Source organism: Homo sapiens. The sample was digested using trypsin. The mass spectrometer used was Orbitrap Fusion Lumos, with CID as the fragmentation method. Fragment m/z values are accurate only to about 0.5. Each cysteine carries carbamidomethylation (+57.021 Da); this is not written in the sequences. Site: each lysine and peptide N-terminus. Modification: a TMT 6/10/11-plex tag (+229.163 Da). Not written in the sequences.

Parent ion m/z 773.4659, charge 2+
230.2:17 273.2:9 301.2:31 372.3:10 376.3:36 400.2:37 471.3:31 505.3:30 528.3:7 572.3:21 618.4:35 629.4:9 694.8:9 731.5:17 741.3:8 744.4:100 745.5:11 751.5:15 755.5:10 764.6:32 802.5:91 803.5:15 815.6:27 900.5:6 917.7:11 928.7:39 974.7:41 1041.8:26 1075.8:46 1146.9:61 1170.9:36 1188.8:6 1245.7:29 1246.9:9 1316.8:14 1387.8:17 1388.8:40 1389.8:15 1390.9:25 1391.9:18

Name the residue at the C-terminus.
Lysine, symbol K.

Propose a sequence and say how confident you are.
AVATGDALLEK (99%)

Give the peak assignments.
273.2 = a1, 301.2 = b1, 372.3 = a2, 376.3 = y1, 400.2 = b2, 471.3 = b3, 505.3 = y2, 572.3 = b4, 618.4 = y3, 629.4 = b5, 731.5 = y4, 744.4 = b6, 745.5 = b6 M+1, 764.6 = precursor-H2O^2, 802.5 = y5, 803.5 = y5 M+1, 815.6 = b7, 917.7 = y6, 928.7 = b8, 974.7 = y7, 1041.8 = b9, 1075.8 = y8, 1146.9 = y9, 1170.9 = b10, 1245.7 = y10, 1246.9 = y10 M+1